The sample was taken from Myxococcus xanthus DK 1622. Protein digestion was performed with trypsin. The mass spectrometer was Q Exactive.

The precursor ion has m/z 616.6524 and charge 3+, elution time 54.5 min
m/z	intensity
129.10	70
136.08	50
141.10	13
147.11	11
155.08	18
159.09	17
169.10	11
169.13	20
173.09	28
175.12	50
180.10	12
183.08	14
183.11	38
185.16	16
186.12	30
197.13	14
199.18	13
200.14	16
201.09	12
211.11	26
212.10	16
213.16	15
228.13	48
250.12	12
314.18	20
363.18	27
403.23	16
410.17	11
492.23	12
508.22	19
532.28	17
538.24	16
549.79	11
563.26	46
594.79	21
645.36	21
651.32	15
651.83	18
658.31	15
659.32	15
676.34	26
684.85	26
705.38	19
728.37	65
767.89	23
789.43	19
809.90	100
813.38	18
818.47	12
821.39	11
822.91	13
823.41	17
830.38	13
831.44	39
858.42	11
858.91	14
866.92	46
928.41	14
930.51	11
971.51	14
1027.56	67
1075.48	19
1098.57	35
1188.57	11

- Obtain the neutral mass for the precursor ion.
  Multiplying (m/z − 1.00728) by 3 gives a neutral mass of 1846.935 Da.

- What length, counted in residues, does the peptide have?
  16 residues in total.

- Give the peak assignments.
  [(403.23, "y3"), (532.28, "y4"), (645.36, "y5"), (831.44, "y6"), (930.51, "y7"), (1027.56, "y8"), (1098.57, "y9"), (549.79, "y9^2"), (767.89, "y13^2"), (186.12, "b2"), (314.18, "b3"), (821.39, "b8"), (822.91, "y14-H2O^2"), (823.41, "y14-NH3^2"), (169.10, "b2-NH3"), (508.22, "PSDHA internal"), (159.09, "W immonium")]

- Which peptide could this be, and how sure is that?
  GKQPSDHAPVWLELRD
Confidence: 99%

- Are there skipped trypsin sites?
  The missed-cleavage count is 2, with no cut after K2 and R15.

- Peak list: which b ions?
  b2, b3 and b8.

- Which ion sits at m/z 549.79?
  You are looking at y9^2 at m/z 549.79, which corresponds to the last 9 residues (APVWLELRD), charge 2+.